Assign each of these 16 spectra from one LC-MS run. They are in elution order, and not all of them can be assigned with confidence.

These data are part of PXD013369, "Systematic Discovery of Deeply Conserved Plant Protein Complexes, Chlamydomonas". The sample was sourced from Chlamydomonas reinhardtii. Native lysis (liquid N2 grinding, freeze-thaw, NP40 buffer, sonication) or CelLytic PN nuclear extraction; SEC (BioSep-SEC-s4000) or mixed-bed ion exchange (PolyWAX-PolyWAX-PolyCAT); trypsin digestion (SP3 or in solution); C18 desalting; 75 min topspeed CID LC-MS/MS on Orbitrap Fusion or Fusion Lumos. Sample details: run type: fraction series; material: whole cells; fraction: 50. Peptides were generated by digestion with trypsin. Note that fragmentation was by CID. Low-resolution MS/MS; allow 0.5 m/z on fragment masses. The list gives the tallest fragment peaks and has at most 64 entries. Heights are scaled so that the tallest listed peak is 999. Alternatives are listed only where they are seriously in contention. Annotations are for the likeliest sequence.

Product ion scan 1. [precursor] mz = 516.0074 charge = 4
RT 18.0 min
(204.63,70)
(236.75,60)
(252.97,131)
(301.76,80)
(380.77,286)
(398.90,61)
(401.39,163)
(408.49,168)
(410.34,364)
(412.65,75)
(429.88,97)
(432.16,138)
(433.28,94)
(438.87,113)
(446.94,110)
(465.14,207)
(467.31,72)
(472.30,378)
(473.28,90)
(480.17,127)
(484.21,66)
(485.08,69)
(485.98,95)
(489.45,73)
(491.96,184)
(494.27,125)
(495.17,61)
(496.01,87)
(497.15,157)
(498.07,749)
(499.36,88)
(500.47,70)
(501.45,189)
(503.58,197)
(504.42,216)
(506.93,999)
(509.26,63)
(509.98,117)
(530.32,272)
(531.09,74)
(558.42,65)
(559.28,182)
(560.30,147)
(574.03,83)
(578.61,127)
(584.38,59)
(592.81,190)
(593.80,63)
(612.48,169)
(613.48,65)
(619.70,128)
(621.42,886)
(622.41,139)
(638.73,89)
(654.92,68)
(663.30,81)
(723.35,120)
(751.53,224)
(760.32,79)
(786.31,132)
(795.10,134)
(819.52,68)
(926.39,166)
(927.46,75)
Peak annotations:
ion	m/z
y4²⁺	236.75
y7²⁺	410.34
y8²⁺	438.87
y4	472.30
y4 M+1	473.28
b11-H2O²⁺	491.96
y5 or y11²⁺	559.28
b13²⁺	592.81
b14-H2O²⁺	612.48
b14²⁺	621.42
b16²⁺	751.53
b17²⁺	795.10
y7	819.52
Proposed sequence: KGGAKDEGAEGPSGPYSPTVR with an M+1 precursor (85%)
Protein match: isoleucine--tRNA ligase (CHLRE_16g689871v5, A0A2K3CW82)
Protein positions: 57-77
Organism: Chlamydomonas reinhardtii
Order not shown by the fragments: K1-S13, P15-Y16, P18-R21

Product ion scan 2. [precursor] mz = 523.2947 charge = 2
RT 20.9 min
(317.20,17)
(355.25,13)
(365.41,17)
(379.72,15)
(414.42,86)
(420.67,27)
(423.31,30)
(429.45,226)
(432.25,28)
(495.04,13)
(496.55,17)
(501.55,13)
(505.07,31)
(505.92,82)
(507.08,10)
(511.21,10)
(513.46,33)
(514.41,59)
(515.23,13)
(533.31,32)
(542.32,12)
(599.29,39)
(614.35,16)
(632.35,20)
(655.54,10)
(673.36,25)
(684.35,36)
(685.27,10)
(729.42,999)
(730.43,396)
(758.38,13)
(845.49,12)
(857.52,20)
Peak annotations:
ion	m/z
b4	414.42
y8²⁺	429.45
y4	432.25
b5	513.46
prec-H2O²⁺	514.41
y5	533.31
y6	632.35
y7	729.42
y7 M+1	730.43
Proposed sequence: GMKPVTGVTR (99%)
Protein match: NAC-A/B domain-containing protein (CHLRE_15g635600v5, A0A2K3CWF7)
Protein positions: 61-70
Organism: Chlamydomonas reinhardtii
Order not shown by the fragments: G1-M2, G7-R10

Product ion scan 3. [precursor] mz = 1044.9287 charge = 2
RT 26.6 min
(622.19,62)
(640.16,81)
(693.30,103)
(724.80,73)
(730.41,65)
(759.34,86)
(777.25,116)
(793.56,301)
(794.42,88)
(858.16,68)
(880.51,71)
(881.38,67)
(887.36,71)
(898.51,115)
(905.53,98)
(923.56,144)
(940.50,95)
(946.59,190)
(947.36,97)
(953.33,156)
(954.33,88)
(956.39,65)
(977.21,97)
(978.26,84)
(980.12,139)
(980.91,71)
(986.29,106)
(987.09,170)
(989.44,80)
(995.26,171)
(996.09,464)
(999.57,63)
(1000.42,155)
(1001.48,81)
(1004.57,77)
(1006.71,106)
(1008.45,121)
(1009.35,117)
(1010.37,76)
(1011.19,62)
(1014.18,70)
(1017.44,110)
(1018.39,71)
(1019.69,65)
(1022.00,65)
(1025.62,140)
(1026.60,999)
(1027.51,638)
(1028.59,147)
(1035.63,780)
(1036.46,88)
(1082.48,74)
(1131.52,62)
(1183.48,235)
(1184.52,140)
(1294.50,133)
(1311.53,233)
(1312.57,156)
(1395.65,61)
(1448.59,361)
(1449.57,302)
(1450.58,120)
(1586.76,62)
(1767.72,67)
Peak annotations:
ion	m/z
b5-H2O	622.19
b5	640.16
y5	693.30
y11²⁺	724.80
b6-H2O	759.34
b6	777.25
y12²⁺	793.56
b7-H2O	887.36
b7	905.53
y14²⁺	923.56
y7	953.33
y7 M+1	954.33
y15²⁺	980.12
b8-NH3	989.44
prec-H2O²⁺	1035.63
y8	1082.48
y9	1183.48
y9 M+1	1184.52
y10-NH3	1294.50
y10	1311.53
y10 M+1	1312.57
b11	1395.65
y11	1448.59
y11 M+1	1449.57
b14-NH3	1767.72
Proposed sequence: ELMEHHQTEMEEMEER with an M+1 precursor (99%)
Protein match: C2 NT-type domain-containing protein (CHLRE_09g392655v5, A0A2K3DEA8)
Protein positions: 606-621
Organism: Chlamydomonas reinhardtii
Order not shown by the fragments: M3-E4, M10-E11, E12-R16

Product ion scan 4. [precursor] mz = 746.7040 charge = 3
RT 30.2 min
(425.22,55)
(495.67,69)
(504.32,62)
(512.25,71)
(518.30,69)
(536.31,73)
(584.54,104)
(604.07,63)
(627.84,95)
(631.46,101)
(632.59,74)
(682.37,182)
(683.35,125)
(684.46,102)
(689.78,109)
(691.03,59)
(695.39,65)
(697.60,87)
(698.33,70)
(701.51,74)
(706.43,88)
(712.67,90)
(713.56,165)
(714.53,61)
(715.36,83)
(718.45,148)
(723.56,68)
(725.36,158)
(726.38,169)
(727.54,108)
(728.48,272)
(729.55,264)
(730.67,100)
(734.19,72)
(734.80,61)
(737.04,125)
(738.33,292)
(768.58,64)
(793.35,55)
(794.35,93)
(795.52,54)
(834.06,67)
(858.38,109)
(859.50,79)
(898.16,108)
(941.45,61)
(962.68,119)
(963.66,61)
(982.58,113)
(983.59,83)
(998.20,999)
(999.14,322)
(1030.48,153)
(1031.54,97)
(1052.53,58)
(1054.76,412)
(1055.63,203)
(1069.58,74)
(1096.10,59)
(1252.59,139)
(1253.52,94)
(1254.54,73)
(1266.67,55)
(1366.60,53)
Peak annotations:
ion	m/z
b4-NH3	425.22
y6	518.30
y13²⁺	584.54
b11²⁺	604.07
y14²⁺	627.84
b13²⁺	689.78
y16²⁺	712.67
y9-H2O	725.36
y9-NH3	726.38
b7-H2O	794.35
y10	858.38
y19²⁺	898.16
y20²⁺	962.68
b9	982.58
b9 M+1	983.59
y21²⁺	998.20
y12	1030.48
b10-NH3	1052.53
y22²⁺	1054.76
b10	1069.58
Proposed sequence: KIAEELQGISHGDDPGAAAGGSR with an M+2 precursor (99%)
Protein match: U-box domain-containing protein (CHLRE_17g743847v5, A0A2K3CRZ3)
Protein positions: 392-414
Organism: Chlamydomonas reinhardtii
Order not shown by the fragments: E5-Q7, G8-I9, G12-D13, D14-A17, A18-R23

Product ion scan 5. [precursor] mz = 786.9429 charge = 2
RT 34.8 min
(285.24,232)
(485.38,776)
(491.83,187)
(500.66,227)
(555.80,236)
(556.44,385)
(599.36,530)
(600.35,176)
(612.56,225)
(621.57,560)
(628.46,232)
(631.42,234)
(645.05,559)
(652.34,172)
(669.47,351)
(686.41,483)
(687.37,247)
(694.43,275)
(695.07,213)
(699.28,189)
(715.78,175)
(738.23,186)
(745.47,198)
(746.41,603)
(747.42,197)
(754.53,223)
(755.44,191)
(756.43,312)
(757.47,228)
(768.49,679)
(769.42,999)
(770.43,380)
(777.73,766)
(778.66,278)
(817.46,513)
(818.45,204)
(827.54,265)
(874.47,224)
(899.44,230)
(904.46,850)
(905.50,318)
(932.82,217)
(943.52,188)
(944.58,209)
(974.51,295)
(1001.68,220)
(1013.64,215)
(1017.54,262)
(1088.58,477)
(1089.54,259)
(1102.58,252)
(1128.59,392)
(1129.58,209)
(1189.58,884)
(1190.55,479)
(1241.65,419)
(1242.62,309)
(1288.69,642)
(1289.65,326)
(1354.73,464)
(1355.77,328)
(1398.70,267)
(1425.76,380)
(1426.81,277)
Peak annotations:
ion	m/z
b11²⁺	621.57
b6	686.41
b6 M+1	687.37
prec-H2O²⁺	777.73
b8	899.44
y10	1102.58
b10	1128.59
b10 M+1	1129.58
b11	1241.65
b11 M+1	1242.62
b12	1354.73
b12 M+1	1355.77
y13-NH3	1398.70
b13	1425.76
b13 M+1	1426.81
Proposed sequence: RAELSEVNTQLLAK with an M+1 precursor (99%)
Protein match: WW domain-containing protein (CHLRE_10g444450v5, A0A2K3DAQ3)
Protein positions: 720-733
Organism: Chlamydomonas reinhardtii
Order not shown by the fragments: R1-L4, S5-E6, V7-N8, T9-Q10

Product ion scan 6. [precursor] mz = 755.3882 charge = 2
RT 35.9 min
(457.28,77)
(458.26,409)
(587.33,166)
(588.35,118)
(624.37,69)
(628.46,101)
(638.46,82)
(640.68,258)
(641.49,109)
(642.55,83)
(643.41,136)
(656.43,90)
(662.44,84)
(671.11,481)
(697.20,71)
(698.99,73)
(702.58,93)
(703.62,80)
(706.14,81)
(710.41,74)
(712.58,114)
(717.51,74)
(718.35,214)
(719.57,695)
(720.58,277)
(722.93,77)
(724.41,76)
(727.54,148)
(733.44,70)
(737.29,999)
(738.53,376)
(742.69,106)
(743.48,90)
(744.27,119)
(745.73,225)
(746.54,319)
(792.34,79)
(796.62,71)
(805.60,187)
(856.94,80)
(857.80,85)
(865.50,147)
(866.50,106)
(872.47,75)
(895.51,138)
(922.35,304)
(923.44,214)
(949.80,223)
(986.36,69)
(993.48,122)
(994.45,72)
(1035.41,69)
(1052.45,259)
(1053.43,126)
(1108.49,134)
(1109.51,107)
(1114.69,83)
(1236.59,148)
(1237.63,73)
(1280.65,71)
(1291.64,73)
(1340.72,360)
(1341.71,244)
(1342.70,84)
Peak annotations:
ion	m/z
y5	628.46
y11²⁺	671.11
y12-H2O²⁺	710.41
y12²⁺	719.57
prec-H2O²⁺	745.73
y7	872.47
y9	1114.69
y11	1340.72
y11 M+1	1341.71
Proposed sequence: APPENQEDLQVLR with an M+1 precursor (98%)
Protein match: procollagen-proline 4-dioxygenase (CHLRE_04g217931v5, A0A2K3DTH5)
Protein positions: 137-149
Organism: Chlamydomonas reinhardtii
Order not shown by the fragments: P3-E4, N5-Q6, E7-D8, L9-R13

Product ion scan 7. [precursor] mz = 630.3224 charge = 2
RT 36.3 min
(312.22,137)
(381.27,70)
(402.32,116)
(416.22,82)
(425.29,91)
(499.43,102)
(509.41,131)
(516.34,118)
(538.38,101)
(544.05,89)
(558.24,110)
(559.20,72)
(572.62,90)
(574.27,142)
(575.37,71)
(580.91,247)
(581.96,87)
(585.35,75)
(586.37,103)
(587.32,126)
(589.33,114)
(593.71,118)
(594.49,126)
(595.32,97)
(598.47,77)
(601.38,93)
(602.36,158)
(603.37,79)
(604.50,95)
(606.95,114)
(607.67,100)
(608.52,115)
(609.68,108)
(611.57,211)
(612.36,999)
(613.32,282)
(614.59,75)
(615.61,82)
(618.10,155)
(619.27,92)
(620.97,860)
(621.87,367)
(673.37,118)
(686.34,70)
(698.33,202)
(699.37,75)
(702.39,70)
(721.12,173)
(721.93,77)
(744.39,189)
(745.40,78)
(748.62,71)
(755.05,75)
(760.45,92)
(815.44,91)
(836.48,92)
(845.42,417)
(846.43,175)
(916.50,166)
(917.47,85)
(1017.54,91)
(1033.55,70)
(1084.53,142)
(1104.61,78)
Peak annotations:
ion	m/z
y2	312.22
y3	425.29
y8²⁺	509.41
y4	538.38
y10²⁺	601.38
prec-H2O²⁺	620.97
y5	698.33
y5 M+1	699.37
y6	845.42
y6 M+1	846.43
y7	916.50
y7 M+1	917.47
y8	1017.54
b10	1084.53
y9	1104.61
Proposed sequence: GPSTAFC[+57.0215]LLHR with an M+1 precursor (90%)
Order not shown by the fragments: none

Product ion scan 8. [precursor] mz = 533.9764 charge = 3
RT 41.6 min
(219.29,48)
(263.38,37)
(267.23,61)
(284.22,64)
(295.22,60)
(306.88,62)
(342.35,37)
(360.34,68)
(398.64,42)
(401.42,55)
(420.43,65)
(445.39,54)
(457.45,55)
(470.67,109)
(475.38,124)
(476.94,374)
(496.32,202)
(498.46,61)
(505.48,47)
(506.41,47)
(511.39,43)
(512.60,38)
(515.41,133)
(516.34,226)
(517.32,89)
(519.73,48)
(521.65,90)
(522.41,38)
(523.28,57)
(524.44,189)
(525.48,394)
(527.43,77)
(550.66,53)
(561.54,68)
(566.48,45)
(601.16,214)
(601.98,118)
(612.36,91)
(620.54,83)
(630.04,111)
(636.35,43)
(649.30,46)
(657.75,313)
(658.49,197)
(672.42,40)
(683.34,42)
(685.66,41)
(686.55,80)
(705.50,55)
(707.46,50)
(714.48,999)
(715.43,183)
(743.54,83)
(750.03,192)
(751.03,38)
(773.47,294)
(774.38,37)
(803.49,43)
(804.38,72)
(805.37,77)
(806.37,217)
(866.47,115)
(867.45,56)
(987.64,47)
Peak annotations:
ion	m/z
y4	360.34
y5	475.38
y14³⁺	476.94
y11²⁺	561.54
y6	612.36
b12²⁺	620.54
y12²⁺	630.04
y7	683.34
y14²⁺	714.48
y15²⁺	743.54
b8	803.49
b10	987.64
Proposed sequence: LGGLHLLVLAHDGAGR with an M+1 precursor (99%)
Protein match: DNA damage-binding protein 1 (CHLRE_10g432000v5, A0A2K3D9X5)
Protein positions: 311-326
Organism: Chlamydomonas reinhardtii
Order not shown by the fragments: G3-L4, L6-V8, G13-R16

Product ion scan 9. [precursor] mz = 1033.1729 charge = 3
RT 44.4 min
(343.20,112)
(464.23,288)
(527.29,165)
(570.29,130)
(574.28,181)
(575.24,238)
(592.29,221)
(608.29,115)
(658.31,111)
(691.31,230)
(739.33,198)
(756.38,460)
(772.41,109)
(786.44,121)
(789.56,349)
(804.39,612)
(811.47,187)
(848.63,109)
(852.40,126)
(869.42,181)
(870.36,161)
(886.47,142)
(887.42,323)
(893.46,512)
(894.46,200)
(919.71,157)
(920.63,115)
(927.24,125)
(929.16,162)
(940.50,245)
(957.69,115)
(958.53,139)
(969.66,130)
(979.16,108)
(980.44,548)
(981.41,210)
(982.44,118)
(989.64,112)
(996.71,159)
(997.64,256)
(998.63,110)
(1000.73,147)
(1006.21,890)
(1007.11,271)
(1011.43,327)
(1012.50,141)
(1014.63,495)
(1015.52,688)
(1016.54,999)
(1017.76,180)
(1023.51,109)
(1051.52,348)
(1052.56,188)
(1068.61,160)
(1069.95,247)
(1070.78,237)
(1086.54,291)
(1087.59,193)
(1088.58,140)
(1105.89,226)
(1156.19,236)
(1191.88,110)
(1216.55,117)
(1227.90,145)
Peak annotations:
ion	m/z
y6	608.29
b8	786.44
b9-H2O	869.42
b9	887.42
y9	893.46
y9 M+1	894.46
y21²⁺	929.16
b10-H2O	940.50
y22²⁺	957.69
b10	958.53
y10	980.44
y10 M+1	981.41
y23²⁺	1006.21
b11-H2O	1011.43
b24-H2O²⁺	1014.63
b24²⁺	1023.51
y11	1051.52
y11 M+1	1052.56
y25²⁺	1069.95
b12	1086.54
b12 M+1	1087.59
y26²⁺	1105.89
y27²⁺	1156.19
y28²⁺	1191.88
Proposed sequence: EQAAMLAATAAGPGPGPAAAANGVASPTSGTSTSR with an M+1 precursor (85%)
Protein match: Protein kinase domain-containing protein (CHLRE_17g717100v5, A0A2K3CQ32)
Protein positions: 305-339
Organism: Chlamydomonas reinhardtii
Order not shown by the fragments: E1-A7, A11-G12, P15-V24, P27-S29, G30-R35

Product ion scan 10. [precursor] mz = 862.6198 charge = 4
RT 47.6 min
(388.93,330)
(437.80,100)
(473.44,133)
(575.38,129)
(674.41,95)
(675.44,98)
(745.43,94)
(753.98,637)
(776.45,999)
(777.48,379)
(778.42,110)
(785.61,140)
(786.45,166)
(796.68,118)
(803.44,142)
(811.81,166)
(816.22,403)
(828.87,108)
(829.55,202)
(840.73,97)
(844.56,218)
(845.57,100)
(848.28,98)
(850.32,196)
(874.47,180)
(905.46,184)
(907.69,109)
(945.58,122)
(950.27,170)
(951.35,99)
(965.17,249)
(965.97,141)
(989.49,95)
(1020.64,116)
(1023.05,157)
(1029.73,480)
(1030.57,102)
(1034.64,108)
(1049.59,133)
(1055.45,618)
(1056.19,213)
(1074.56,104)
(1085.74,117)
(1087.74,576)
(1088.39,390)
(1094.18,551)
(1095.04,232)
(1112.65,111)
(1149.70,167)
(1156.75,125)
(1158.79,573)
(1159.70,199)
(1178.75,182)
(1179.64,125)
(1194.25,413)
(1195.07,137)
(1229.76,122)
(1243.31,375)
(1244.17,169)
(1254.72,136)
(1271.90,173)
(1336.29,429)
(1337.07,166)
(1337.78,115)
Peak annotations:
ion	m/z
y8²⁺	388.93
b6	575.38
b7	674.41
y8	776.45
y8 M+1	777.48
y14²⁺	785.61
y9	905.46
y16²⁺	907.69
y17²⁺	965.17
b10	989.49
y28³⁺	1023.05
y18²⁺	1029.73
y10	1034.64
y29³⁺	1055.45
y30³⁺	1087.74
y19²⁺	1094.18
y20²⁺	1158.79
y21²⁺	1194.25
y22²⁺	1229.76
b23²⁺	1271.90
b24²⁺	1336.29
Proposed sequence: DAPPPPVDAEAAEEEDDEYEDKEEPSGMGSIK with an M+1 precursor (99%)
Protein match: Calreticulin (Q9STD3)
Protein positions: 376-407
Organism: Chlamydomonas reinhardtii
Order not shown by the fragments: D1-A2, D8-E10, D17-E18, Y19-K22, P25-K32

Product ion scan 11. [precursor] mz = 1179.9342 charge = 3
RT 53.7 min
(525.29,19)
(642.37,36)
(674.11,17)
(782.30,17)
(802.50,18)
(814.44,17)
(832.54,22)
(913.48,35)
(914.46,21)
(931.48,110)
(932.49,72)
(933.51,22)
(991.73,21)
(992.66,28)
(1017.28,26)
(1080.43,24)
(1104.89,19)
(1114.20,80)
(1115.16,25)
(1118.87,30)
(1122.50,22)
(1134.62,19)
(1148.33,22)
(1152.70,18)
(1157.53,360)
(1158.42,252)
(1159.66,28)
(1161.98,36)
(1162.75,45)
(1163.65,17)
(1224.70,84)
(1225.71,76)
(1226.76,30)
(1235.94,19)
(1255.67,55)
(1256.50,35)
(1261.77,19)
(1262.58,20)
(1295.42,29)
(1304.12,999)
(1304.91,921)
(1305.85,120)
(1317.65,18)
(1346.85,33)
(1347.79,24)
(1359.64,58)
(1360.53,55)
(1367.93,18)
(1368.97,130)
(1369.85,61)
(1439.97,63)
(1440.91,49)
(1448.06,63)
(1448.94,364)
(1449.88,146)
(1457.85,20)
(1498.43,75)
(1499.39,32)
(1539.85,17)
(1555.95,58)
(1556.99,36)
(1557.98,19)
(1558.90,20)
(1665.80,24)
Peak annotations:
ion	m/z
b7	642.37
b8	802.50
b9-H2O	913.48
b9-H2O M+1	914.46
b9	931.48
b9 M+1	932.49
y10	992.66
y24²⁺	1157.53
b12	1224.70
b12 M+1	1225.71
y27²⁺	1304.12
y14	1346.85
y14 M+1	1347.79
Proposed sequence: VVTGADVC[+57.0215]EPPVPGPAVMVVDTPDAASLAAVAAHPR with an M+1 precursor (90%)
Protein match: ribonuclease Z (CHLRE_01g039900v5, A0A2K3E7B1)
Protein positions: 302-337
Organism: Chlamydomonas reinhardtii
Order not shown by the fragments: V1-V7, P10-V12, P13-T22, P23-A26, S27-R36

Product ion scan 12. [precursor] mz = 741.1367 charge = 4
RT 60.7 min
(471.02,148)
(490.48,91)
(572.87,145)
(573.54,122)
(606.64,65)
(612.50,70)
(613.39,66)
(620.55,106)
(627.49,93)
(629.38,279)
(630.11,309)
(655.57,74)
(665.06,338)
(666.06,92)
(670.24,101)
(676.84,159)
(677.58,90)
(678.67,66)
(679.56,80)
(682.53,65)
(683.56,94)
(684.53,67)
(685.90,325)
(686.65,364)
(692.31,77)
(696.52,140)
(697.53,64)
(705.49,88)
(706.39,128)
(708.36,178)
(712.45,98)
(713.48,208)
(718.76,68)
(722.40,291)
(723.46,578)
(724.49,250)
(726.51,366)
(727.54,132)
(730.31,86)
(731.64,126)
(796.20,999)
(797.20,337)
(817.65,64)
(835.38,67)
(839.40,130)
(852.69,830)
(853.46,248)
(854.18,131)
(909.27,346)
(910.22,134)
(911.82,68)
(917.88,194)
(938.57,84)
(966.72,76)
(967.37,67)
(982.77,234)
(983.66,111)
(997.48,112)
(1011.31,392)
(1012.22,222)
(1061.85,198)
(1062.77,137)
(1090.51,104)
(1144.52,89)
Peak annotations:
ion	m/z
b11²⁺	572.87
y15³⁺	606.64
b12²⁺	629.38
y16³⁺	655.57
y11²⁺	665.06
y6	682.53
b13²⁺	685.90
b7-H2O or y18³⁺	708.36
b14-H2O²⁺ or b7	726.51
y13²⁺	796.20
b8	839.40
y14²⁺	852.69
y15²⁺	909.27
y16²⁺	982.77
b10	997.48
y17²⁺	1011.31
y18²⁺	1061.85
b11	1144.52
Proposed sequence: HSSVEGEITGFLLVYPLC[+57.0215]YIHVIEGK with an M+1 precursor (90%)
Protein match: Inner-arm dynein f/I1 light chain (MOT7, A0A2K3E783)
Protein positions: 64-89
Organism: Chlamydomonas reinhardtii
Order not shown by the fragments: H1-I8, V14-Y15, P16-I20, H21-K26

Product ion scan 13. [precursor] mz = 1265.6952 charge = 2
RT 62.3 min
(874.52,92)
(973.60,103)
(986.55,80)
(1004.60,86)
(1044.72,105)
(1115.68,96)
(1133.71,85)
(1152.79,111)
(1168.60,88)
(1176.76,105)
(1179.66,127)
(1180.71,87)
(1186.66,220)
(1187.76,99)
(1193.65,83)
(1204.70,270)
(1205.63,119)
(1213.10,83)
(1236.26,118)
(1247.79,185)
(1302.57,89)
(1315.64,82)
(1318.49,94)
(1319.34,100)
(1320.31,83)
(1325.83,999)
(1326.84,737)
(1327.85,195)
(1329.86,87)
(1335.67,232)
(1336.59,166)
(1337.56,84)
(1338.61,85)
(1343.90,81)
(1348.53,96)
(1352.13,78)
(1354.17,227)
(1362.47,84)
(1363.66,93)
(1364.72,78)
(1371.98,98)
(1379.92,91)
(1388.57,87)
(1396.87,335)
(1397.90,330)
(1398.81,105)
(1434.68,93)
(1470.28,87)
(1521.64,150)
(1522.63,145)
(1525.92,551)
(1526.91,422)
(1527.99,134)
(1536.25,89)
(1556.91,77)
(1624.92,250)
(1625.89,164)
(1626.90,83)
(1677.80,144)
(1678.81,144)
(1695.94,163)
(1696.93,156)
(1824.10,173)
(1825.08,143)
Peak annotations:
ion	m/z
y7	874.52
y8	973.60
b10-H2O	986.55
b10	1004.60
y9	1044.72
b11-H2O	1115.68
b11	1133.71
b12-H2O	1186.66
b12-H2O M+1	1187.76
b12	1204.70
b12 M+1	1205.63
y12	1325.83
y12 M+1	1326.84
y13	1396.87
y13 M+1	1397.90
y14	1525.92
y14 M+1	1526.91
b16	1556.91
y15	1624.92
y15 M+1	1625.89
y16	1695.94
y16 M+1	1696.93
y17	1824.10
y17 M+1	1825.08
Proposed sequence: LSGTTFVQAVEAPALAVMC[+57.0215]PLLIK with an M+1 precursor (90%)
Protein match: Elongation factor EF-3 (CHLRE_14g615950v5, A0A2K3CXL2)
Protein positions: 309-332
Organism: Chlamydomonas reinhardtii
Order not shown by the fragments: L1-V7, P13-L15, M18-K24

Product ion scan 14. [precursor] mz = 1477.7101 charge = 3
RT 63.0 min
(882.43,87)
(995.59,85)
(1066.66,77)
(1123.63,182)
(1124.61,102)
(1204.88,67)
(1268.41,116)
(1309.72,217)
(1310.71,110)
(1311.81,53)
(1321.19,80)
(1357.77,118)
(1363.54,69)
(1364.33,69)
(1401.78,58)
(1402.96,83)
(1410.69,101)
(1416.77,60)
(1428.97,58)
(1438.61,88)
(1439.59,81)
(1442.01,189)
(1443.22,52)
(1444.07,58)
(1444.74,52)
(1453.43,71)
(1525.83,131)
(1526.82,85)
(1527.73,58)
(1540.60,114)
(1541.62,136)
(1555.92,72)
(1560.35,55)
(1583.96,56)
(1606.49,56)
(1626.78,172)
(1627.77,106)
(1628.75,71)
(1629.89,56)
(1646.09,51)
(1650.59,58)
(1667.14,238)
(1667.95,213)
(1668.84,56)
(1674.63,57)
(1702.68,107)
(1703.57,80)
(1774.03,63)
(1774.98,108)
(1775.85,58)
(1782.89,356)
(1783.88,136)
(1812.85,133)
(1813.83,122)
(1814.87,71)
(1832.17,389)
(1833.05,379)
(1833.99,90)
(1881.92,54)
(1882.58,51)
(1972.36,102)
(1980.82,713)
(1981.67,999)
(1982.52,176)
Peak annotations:
ion	m/z
y8	882.43
y9	995.59
y10	1066.66
y11	1123.63
y11 M+1	1124.61
y12	1309.72
y12 M+1	1310.71
b13-H2O	1410.69
y13	1438.61
y13 M+1	1439.59
y14	1525.83
y14 M+1	1526.82
y15	1626.78
y15 M+1	1627.77
y29²⁺	1667.14
y30²⁺	1702.68
y16	1812.85
y16 M+1	1813.83
y32²⁺	1832.17
y35²⁺	1980.82
Proposed sequence: EVIQPTVVC[+57.0215]APSFAVWKDEAFELWTSEWGALYEEGSAAR with an M+2 precursor (90%)
Protein match: methylenetetrahydrofolate reductase (NADH) (CHLRE_10g433600v5, A0A2K3DA10)
Protein positions: 531-569
Organism: Chlamydomonas reinhardtii
Order not shown by the fragments: E1-Q4, P5-V7, V8-C9, P11-L23, Y32-R39

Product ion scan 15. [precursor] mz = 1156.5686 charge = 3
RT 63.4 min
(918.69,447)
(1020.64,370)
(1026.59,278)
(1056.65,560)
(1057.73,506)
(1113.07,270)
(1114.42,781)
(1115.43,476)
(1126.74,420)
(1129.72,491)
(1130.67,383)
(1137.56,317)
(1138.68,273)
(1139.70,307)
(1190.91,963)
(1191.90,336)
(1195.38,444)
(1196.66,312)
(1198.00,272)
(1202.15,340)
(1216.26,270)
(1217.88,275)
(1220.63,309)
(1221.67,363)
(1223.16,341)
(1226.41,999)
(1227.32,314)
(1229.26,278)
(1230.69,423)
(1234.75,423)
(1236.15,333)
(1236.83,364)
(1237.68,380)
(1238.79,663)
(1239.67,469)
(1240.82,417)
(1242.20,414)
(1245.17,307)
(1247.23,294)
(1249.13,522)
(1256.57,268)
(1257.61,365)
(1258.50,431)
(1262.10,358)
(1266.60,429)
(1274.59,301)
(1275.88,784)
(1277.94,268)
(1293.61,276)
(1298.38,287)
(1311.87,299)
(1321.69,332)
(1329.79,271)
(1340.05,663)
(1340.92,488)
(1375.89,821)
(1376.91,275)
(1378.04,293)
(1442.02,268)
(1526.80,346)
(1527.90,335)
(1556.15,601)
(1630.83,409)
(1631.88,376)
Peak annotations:
ion	m/z
y17²⁺	918.69
y9	1026.59
b11	1129.72
b11 M+1	1130.67
b24²⁺	1220.63
y11	1226.41
y11 M+1	1227.32
b25-H2O²⁺	1247.23
b25²⁺	1256.57
y14	1526.80
y14 M+1	1527.90
b16	1630.83
b16 M+1	1631.88
Proposed sequence: FGIQQALDQGADGVMVPLVNSVAEAAEAVSYC[+57.0215]R with an M+2 precursor (45%)

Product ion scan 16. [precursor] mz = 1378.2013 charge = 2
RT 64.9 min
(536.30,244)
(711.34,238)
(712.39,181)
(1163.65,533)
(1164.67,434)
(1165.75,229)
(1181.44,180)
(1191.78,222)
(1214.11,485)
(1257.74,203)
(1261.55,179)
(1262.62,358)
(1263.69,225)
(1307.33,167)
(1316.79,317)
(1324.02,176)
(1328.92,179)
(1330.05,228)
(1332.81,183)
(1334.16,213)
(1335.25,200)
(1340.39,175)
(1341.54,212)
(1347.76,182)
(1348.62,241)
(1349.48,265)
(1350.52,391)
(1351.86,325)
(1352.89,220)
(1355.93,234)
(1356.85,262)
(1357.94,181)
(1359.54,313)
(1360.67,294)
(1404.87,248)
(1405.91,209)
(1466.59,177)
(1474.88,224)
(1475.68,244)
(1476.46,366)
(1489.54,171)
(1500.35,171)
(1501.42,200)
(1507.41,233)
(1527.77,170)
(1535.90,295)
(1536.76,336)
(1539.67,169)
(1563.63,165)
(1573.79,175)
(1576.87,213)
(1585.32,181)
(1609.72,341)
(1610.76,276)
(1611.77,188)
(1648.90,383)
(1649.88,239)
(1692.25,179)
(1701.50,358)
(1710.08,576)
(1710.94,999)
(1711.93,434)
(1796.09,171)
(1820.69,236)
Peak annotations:
ion	m/z
y4	536.30
y10	1191.78
b13	1350.52
y12	1404.87
y12 M+1	1405.91
y13	1535.90
y13 M+1	1536.76
b15	1563.63
y14	1648.90
y14 M+1	1649.88
y15	1796.09
b17	1820.69
Proposed sequence: TVVDIDGDGSFLMNVQELATIFIEK with an M+1 precursor (80%)